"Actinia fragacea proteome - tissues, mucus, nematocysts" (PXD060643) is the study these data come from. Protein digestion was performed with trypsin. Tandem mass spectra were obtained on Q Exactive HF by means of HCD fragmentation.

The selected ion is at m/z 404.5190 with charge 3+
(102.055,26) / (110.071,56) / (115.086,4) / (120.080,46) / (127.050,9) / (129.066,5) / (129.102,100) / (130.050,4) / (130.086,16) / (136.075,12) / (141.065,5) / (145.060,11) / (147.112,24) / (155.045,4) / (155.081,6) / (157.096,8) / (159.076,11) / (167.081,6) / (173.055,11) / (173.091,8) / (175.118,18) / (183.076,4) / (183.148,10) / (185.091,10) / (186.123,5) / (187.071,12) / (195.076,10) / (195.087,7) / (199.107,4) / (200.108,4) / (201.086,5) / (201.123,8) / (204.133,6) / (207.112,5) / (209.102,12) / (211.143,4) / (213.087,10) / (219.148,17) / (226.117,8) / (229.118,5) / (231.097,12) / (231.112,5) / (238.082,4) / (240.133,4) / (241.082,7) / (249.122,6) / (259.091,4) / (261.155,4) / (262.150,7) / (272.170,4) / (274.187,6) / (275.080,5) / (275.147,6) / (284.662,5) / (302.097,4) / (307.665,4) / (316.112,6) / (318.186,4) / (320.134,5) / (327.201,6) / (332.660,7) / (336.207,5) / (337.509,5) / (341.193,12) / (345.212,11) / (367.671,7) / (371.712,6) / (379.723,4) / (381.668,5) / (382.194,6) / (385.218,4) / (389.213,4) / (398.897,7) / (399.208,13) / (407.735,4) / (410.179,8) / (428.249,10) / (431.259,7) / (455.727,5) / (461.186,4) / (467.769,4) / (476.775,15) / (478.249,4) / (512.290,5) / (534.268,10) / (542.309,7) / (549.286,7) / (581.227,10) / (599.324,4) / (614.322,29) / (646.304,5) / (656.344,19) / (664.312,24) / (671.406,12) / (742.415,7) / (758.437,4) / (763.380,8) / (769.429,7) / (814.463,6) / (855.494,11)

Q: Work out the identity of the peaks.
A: 147.11 = y1 +K | 204.13 = y2 +G | 341.19 = y3 +H | 478.25 = y4 +H | 549.29 = y5 +A | 275.15 = y5²⁺ | 664.31 = y6 +D | 332.66 = y6²⁺ | 763.38 = y7 +V | 382.19 = y7²⁺ | 455.73 = y8²⁺ +F | 173.06 = b2 +DG | 302.10 = b3 +E | 129.10 = y1-H2O | 130.09 = y1-NH3 | 186.12 = y2-H2O | 646.30 = y6-H2O | 155.05 = b2-H2O | 145.06 = a2 | 461.19 = int DAHH | 102.06 = Imm-E | 110.07 = Imm-H | 120.08 = Imm-F

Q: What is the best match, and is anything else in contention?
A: DGEFVDAHHGK
Assignment confidence: confident, 99%

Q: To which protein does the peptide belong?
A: 10-formyltetrahydrofolate dehydrogenase (LOC116305890, A0A6P8IXC6, Actinia tenebrosa), residues 451 to 461.

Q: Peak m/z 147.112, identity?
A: m/z: 147.112 | Ion: y1 | Description: the last residue (K), charge 1+

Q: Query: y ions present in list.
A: y1, y2, y3, y4, y5, y6, y7 and y8.

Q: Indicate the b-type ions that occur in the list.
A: b2 and b3.